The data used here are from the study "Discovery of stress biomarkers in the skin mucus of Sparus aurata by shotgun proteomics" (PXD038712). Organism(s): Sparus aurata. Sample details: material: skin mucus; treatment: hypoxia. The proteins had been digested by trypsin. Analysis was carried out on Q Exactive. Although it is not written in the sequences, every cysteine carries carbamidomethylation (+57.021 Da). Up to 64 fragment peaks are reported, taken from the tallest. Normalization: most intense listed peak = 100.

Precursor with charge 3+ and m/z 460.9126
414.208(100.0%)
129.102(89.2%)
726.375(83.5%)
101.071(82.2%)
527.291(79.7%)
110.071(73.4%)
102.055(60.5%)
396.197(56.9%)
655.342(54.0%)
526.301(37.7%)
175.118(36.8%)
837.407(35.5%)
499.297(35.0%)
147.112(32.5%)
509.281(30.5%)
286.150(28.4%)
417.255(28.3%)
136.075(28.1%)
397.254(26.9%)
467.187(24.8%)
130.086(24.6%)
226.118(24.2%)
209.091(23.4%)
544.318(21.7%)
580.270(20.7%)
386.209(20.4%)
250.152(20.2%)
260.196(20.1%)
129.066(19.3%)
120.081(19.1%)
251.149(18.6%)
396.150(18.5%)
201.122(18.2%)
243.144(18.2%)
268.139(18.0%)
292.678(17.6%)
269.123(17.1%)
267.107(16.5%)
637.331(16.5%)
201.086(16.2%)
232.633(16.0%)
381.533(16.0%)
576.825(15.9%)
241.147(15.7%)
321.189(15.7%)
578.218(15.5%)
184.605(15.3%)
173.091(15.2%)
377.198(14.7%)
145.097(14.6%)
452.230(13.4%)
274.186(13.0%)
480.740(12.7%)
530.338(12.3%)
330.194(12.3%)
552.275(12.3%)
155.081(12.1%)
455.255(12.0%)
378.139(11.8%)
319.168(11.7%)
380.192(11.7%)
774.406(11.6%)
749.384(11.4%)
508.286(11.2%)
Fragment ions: 147.11: y1 +K | 260.20: y2 +L | 397.25: y3 +H | 526.30: y4 +E | 286.15: b2 +ER | 414.21: b3 +Q | 527.29: b4 +L | 129.10: y1-H2O | 130.09: y1-NH3 | 508.29: y4-H2O | 268.14: b2-H2O | 269.12: b2-NH3 | 396.20: b3-H2O | 509.28: b4-H2O | 102.06: a1 | 386.21: a3 | 499.30: a4 | 173.09: internal AE-CO | 201.09: internal AE | 251.15: internal HL | 267.11: internal EH | 378.14: internal EEH-H2O | 380.19: internal EHL | 396.15: internal EEH | 467.19: internal AEEH | 101.07: immonium Q | 110.07: immonium H
Shortlist:
  ERQLQAEEHLK (almost certain, 99%)
Mods: none
Precursor mass error: +0.2 ppm
Protein match: Myosin-9 (MYH9, A0A671YDP7)
Species: Sparus aurata
Order not fixed by the main ion series: E1-R2, Q5-E7